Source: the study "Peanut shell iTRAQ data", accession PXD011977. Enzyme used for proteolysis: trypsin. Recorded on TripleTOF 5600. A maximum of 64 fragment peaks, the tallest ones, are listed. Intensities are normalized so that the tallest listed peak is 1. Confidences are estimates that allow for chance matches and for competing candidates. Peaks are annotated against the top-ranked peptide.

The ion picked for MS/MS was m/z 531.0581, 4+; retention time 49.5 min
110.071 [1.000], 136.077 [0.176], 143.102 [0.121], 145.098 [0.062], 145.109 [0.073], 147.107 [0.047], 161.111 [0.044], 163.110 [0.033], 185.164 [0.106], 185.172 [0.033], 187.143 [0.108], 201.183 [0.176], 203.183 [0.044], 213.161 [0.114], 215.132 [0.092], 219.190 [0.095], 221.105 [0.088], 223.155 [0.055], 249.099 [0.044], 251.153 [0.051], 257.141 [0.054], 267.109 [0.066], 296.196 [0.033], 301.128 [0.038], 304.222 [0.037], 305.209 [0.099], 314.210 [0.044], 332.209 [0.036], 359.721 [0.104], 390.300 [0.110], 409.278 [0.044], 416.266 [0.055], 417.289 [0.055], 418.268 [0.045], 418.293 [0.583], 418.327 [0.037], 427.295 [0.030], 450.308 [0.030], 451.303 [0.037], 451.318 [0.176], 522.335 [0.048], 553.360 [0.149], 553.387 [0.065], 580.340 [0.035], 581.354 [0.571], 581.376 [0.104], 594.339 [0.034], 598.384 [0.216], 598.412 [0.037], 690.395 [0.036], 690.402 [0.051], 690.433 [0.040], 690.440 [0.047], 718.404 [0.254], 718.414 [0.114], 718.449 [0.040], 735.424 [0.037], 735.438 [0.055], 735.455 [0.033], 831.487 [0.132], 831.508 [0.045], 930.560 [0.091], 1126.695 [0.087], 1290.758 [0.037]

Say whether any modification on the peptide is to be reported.
Yes, report an iTRAQ 8-plex tag on the N-terminus and an iTRAQ 8-plex tag on K12.

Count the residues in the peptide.
12 residues in total.

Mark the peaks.
451.32,y1 +K[+304.2054]
598.38,y2 +F
735.44,y3 +H
1290.76,y8
418.29,b1 +[+304.2054]-L
581.35,b2 +Y
718.41,b3 +H
831.51,b4 +L
930.56,b5 +V
522.34,b6²⁺ +I
1126.70,b7-H2O
390.30,a1
553.36,a2
690.43,a3
267.11,int EH
301.13,int YH
110.07,H immonium
136.08,Y immonium
305.21,tag ion

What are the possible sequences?
[+304.2054]-LYHLVITLEHFK[+304.2054], probability 0.99